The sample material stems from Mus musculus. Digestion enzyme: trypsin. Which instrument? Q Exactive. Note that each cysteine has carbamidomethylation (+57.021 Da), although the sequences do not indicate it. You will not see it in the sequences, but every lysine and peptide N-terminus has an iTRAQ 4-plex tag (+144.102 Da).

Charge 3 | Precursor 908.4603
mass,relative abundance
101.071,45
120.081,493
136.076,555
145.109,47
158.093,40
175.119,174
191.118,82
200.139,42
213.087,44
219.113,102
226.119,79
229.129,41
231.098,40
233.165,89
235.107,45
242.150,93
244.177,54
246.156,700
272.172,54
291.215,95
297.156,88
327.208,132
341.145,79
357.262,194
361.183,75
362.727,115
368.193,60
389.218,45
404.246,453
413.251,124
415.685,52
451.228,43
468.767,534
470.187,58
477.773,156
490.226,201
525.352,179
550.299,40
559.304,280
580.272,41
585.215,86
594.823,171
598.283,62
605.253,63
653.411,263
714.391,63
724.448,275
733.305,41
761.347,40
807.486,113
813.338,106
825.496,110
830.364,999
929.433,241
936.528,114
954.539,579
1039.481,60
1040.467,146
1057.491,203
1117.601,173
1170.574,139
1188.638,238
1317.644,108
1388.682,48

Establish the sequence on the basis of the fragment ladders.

Neutral mass 2722.359 Da (precursor m/z 908.4603, 3+).

y series (read from the C-terminus; start 19.018, water plus a proton):
y1 175.119: +156.101 = R
y2 246.156: +71.037 = A
y3 361.183: +115.027 = D
y4 490.226: +129.043 = E
y5 605.253: +115.027 = D
y6 733.305: +128.052 = Q
y7 830.364: +97.059 = P
y8 929.433: +99.069 = V
y9 1057.491: +128.058 = Q
y10 1170.574: +113.083 = L/I
y11 1317.644: +147.070 = F
y12 1388.682: +71.038 = A
Whole peptide (MH+) minus the last y ion: 1334.68 = a gap (residues unknown)

Stepping through the b ions from the N-terminus, beginning from a proton (1.007):
b1 244.177: +243.170 = V with the terminal +144.10
b2 357.262: +113.085 = L/I
b4 525.352: +168.090 = a gap that may be A + P (this step gives no order)
b5 653.411: +128.059 = Q
b6 724.448: +71.037 = A
b7 825.496: +101.048 = T
b8 954.539: +129.043 = E
b9 1117.601: +163.062 = Y
b10 1188.638: +71.037 = A

Given the precursor mass, the b ion at 1188.638 and the y ion at 1388.682 break bonds that are 147.05 apart: F

Putting the steps together: VL[168.090 Da]QATEYAFAFLQVPQDEDAR. This is not a full sequence. L stands for leucine or isoleucine, which have the same mass.

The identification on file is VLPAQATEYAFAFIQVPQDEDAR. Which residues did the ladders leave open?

PA weighs 168.090, for the gap of 168.090.
Its calculated mass is 2722.372 Da, and the precursor gives 2722.359.

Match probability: 99%
Fragment matches: 175.119 [y1 +R]; 246.156 [y2 +A]; 361.183 [y3 +D]; 490.226 [y4 +E]; 605.253 [y5 +D]; 733.305 [y6 +Q]; 830.364 [y7 +P]; 415.685 [y7(2+)]; 929.433 [y8 +V]; 1057.491 [y9 +Q]; 1170.574 [y10 +I]; 1317.644 [y11 +F]; 1388.682 [y12 +A]; 244.177 [b1 +V]; 357.262 [b2 +L]; 525.352 [b4 +PA]; 653.411 [b5 +Q]; 724.448 [b6 +A]; 825.496 [b7 +T]; 954.539 [b8 +E]; 1117.601 [b9 +Y]; 1188.638 [b10 +A]; 158.093 [y1-17]; 229.129 [y2-17]; 813.338 [y7-17]; 1039.481 [y9-18]; 1040.467 [y9-17]; 807.486 [b7-18]; 936.528 [b8-18]; 191.118 [internal AF-28]; 213.087 [internal TE-18]; 219.113 [internal AF]; 226.119 [internal PQ]; 231.098 [internal TE]; 235.107 [internal YA]; 242.150 [internal IQ]; 297.156 [internal PAQ]; 341.145 [internal PQD]; 368.193 [internal PAQA]; 389.218 [internal FIQ]; 470.187 [internal PQDE]; 585.215 [internal PQDED]; 598.283 [internal PAQATE]; 101.071 [imm Q]; 120.081 [imm F]; 136.076 [imm Y]; 145.109 [cleaved tag]